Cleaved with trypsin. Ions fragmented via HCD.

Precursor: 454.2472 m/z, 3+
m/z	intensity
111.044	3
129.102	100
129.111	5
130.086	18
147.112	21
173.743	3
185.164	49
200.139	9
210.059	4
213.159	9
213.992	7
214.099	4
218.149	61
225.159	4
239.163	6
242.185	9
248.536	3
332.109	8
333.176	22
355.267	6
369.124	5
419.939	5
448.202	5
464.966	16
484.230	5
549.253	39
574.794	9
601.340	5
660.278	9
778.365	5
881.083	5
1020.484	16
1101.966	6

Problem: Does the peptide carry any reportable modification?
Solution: No, none.

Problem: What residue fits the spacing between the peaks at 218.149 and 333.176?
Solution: The separation is 115.027, consistent with aspartate (D) at residue mass 115.027.

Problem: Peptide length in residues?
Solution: Residues: 12.

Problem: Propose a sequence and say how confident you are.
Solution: {"VLKLETQTDDAK": 0.99}

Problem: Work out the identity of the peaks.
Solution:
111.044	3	none
129.102	100	y1-H2O
129.111	5	none
130.086	18	y1-NH3
147.112	21	y1
173.743	3	none
185.164	49	a2
200.139	9	y2-H2O
210.059	4	none
213.159	9	b2
213.992	7	none
214.099	4	none
218.149	61	y2
225.159	4	none
239.163	6	none
242.185	9	int(LK)
248.536	3	none
332.109	8	int(TDD)
333.176	22	y3
355.267	6	int(LKL)
369.124	5	none
419.939	5	none
448.202	5	y4
464.966	16	none
484.230	5	none
549.253	39	y5
574.794	9	y10(2+)
601.340	5	none
660.278	9	y6-NH3
778.365	5	none
881.083	5	none
1020.484	16	y9
1101.966	6	none